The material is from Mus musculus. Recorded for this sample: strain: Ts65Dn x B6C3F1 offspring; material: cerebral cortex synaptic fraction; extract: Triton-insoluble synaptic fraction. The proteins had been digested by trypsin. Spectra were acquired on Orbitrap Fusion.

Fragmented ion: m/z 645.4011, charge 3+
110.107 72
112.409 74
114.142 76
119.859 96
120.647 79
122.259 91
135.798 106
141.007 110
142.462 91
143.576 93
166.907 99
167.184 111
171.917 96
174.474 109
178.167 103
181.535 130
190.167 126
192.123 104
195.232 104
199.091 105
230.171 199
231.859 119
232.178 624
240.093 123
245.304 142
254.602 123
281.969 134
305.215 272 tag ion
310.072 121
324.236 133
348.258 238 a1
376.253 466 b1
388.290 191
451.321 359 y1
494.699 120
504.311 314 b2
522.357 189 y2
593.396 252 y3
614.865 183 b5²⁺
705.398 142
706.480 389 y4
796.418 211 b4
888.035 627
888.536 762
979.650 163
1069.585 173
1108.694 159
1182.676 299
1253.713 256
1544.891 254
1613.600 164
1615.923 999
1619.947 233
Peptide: [TMTpro]-AQYEK[TMTpro]LAAK[TMTpro]
Confidence: 99%
Close rivals: n/a
Formula: C70[13C]21H151N15[15N]6O23
Calculated mass: 1933.1818 Da
Precursor error: -0.2 ppm
Intensity explained: 26%
Bonds covered: 7 of 8
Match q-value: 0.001
Source protein: Neurofilament light polypeptide (Nefl, P08551)
Protein positions: 264-272
Species: Mus musculus